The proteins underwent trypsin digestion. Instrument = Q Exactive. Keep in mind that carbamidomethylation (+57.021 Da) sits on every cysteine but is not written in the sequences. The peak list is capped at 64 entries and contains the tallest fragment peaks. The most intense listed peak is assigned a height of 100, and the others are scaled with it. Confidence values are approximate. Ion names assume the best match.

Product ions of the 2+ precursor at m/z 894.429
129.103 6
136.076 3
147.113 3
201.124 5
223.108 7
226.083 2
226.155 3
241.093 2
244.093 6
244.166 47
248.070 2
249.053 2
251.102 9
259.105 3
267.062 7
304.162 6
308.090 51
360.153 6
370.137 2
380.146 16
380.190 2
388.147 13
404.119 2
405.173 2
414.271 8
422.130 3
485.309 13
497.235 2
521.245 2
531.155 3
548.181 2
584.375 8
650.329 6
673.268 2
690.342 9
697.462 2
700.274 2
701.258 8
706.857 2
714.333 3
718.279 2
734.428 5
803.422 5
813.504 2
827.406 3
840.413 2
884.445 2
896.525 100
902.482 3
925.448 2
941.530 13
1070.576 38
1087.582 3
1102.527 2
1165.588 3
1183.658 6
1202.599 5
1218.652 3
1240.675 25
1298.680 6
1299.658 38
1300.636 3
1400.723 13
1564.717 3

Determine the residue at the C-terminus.
K = lysine.

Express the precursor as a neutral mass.
1786.843 Da, found by subtracting 1.00728 from the m/z and multiplying the difference by 2.

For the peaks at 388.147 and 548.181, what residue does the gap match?
The step is 160.034; cysteine (C) with carbamidomethylation has residue mass 160.031 and matches it.

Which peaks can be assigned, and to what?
{"147.113": "y1", "244.166": "y2", "414.271": "y4", "485.309": "y5", "584.375": "y6", "697.462": "y7", "941.530": "y9", "1070.576": "y10", "1183.658": "y11", "1240.675": "y12", "1400.723": "y13", "259.105": "b3", "388.147": "b4", "548.181": "b5", "718.279": "b7", "129.103": "y1-H2O", "226.155": "y2-H2O", "241.093": "b3-H2O", "370.137": "b4-H2O", "531.155": "b5-NH3", "700.274": "b7-H2O", "701.258": "b7-NH3", "360.153": "a4"}

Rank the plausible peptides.
GSNECGIEEDIVAGIPK - 99%

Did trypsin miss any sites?
Missed cleavages: none.

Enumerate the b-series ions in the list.
b3, b4, b5 and b7.

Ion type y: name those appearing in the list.
y1, y2, y4, y5, y6, y7, y9, y10, y11, y12 and y13.

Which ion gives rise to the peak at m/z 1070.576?
The ion observed at m/z 1070.576 is y10. It represents the last 10 residues (EEDIVAGIPK), charge 1+.